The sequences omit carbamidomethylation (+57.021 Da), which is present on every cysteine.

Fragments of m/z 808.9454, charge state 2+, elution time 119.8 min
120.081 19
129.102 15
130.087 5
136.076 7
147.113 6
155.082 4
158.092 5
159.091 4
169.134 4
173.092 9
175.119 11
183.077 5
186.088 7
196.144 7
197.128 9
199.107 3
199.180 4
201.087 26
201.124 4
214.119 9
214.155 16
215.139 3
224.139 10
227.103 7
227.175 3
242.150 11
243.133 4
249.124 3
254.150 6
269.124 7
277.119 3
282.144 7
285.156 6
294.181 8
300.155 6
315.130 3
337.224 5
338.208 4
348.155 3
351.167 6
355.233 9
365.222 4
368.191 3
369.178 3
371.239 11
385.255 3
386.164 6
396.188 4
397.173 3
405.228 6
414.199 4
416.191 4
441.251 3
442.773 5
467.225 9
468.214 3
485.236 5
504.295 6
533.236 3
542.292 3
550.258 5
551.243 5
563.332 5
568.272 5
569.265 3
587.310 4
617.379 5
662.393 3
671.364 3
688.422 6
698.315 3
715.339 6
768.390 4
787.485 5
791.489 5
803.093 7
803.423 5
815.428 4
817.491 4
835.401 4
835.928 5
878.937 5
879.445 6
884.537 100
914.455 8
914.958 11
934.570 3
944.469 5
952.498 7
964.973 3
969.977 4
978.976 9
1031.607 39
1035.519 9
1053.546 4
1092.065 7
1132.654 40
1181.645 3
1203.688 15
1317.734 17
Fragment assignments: 175.119 (y1 +R), 405.228 (y3 +MV), 504.295 (y4 +V), 617.379 (y5 +L), 688.422 (y6 +A), 787.485 (y7 +V), 884.537 (y8 +P), 442.773 (y8(2+)), 1031.607 (y9 +F), 1132.654 (y10 +T), 1203.688 (y11 +A), 1317.734 (y12 +N), 201.087 (b2 +EA), 300.155 (b3 +V), 414.199 (b4 +N), 485.236 (b5 +A), 158.092 (y1-NH3), 183.077 (b2-H2O), 282.144 (b3-H2O), 396.188 (b4-H2O), 397.173 (b4-NH3), 467.225 (b5-H2O), 568.272 (b6-H2O), 715.339 (b7-H2O), 173.092 (a2), 169.134 (internal PV-CO), 186.088 (internal NA), 197.128 (internal PV), 214.119 (internal VN), 249.124 (internal TF), 285.156 (internal AVN), 120.081 (Imm-F)
Sequences that fit:
1) EAVNATFPVALVMVR [0.99]
PTMs: none; Monoisotopic mass: 1615.8756 Da; Mass error: +0.4 ppm; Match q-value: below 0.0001

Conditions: Organism: Nematostella vectensis. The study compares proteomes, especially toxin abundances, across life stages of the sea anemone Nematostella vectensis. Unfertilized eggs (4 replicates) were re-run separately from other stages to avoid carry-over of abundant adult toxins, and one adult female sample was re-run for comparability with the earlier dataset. The proteins were cleaved with trypsin. Data were collected with HCD fragmentation on Q Exactive.